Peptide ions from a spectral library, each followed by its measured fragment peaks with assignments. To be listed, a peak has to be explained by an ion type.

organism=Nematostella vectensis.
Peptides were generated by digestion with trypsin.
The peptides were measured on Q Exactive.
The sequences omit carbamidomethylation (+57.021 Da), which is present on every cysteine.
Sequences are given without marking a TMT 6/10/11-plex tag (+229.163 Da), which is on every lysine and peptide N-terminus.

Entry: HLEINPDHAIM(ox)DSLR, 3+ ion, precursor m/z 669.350
102.055=66 [immonium E];
110.071=953 [immonium H];
112.087=73 [immonium R-NH3];
175.118=999 [y1];
230.169=656 [cleaved tag];
367.228=176 [b1];
375.234=151 [y3];
480.311=100 [b2];
573.297=74 [y5-CH4SO];
581.360=63 [a3];
609.354=421 [b3];
686.381=121 [y6-CH4SO];
722.437=106 [b4];
757.417=169 [y7-CH4SO];
836.479=194 [b5];
894.476=133 [y8-CH4SO];
1048.558=146 [b7];
1106.553=87 [y10-CH4SO];
1185.618=87 [b8]
Certainty: very strong, 99%